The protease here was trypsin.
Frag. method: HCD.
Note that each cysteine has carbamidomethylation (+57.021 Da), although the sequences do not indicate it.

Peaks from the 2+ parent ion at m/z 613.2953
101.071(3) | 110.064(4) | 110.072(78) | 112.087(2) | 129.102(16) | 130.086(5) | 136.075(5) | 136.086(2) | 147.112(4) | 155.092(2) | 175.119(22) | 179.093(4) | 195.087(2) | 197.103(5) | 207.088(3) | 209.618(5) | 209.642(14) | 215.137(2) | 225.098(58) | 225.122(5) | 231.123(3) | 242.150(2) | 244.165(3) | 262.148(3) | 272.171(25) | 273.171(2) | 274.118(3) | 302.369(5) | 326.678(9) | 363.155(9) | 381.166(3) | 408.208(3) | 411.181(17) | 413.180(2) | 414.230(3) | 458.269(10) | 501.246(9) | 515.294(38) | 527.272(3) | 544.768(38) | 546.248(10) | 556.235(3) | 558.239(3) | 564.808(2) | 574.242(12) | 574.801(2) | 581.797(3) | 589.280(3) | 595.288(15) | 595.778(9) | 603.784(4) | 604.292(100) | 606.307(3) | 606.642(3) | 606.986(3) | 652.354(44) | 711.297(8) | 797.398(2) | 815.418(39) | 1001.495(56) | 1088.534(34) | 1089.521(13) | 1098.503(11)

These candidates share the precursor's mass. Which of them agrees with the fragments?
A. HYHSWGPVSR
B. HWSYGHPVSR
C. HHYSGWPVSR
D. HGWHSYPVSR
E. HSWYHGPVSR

Option E, HSWYHGPVSR. Number of matched b and y ions: 7 for A, 11 for B, 5 for C, 7 for D and 16 for E.

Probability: 99%
Peak assignments:
y1+: 175.119
y2+: 262.148
y4+: 458.269
y5+: 515.294
y6+: 652.354
y6++: 326.678
y7+: 815.418
y7++: 408.208
y8+: 1001.495
y8++: 501.246
y9+: 1088.534
y9++: 544.768
b2+: 225.098
b3+: 411.181
b4+: 574.242
b5+: 711.297
y7-H2O+: 797.398
b2-H2O+: 207.088
b4-H2O+: 556.235
a2+: 197.103
a4+: 546.248
precursor-H2O++: 604.292
int(HG): 195.087
int(SW): 274.118
imm(H): 110.072
imm(R-NH3): 112.087
imm(Y): 136.075